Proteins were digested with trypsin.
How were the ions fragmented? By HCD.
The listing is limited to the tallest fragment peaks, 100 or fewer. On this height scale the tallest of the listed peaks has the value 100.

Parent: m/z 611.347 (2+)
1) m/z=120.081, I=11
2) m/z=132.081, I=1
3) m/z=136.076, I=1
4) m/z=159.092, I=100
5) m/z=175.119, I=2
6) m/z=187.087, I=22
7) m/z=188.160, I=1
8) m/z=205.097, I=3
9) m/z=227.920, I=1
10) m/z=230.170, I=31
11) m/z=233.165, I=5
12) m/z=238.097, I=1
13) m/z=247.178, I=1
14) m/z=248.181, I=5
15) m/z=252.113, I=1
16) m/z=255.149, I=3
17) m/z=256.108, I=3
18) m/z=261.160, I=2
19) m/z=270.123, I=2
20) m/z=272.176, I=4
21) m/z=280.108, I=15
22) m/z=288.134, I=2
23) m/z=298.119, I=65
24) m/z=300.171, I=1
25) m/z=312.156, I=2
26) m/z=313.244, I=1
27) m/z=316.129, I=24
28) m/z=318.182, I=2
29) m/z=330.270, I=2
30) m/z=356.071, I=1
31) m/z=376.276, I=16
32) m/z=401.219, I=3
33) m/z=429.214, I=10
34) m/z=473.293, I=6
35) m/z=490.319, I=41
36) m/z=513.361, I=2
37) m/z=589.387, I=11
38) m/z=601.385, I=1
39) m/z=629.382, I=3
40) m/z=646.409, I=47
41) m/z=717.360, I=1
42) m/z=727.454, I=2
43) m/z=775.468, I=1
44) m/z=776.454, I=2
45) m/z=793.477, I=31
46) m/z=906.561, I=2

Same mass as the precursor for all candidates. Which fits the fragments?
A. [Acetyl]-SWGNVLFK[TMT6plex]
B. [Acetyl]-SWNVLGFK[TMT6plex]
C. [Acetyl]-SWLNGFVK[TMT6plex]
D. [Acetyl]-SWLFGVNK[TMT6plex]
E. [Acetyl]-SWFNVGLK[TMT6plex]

D, i.e. [Acetyl]-SWLFGVNK[TMT6plex]. Match counts for b and y ions: 3 for A, 3 for B, 5 for C, 8 for D and 3 for E.

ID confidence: very high, 99%
Matched peaks:
- W immonium, 159.092
- b2-H2O, 298.119
- y4, 646.409
- y2, 490.319
- y5, 793.477
- tag ion, 230.170
- b2, 316.129
- y1, 376.276
- F immonium, 120.081
- y3, 589.387
- b3, 429.214
- y2-NH3, 473.293
- int(LF-CO), 233.165
- int(WL-CO), 272.176
- a3, 401.219
- int(FG), 205.097
- y4-NH3, 629.382
- y6, 906.561
- int(LFG), 318.182
- int(LF), 261.160
- a2, 288.134
- y5-NH3, 776.454
- int(WL), 300.171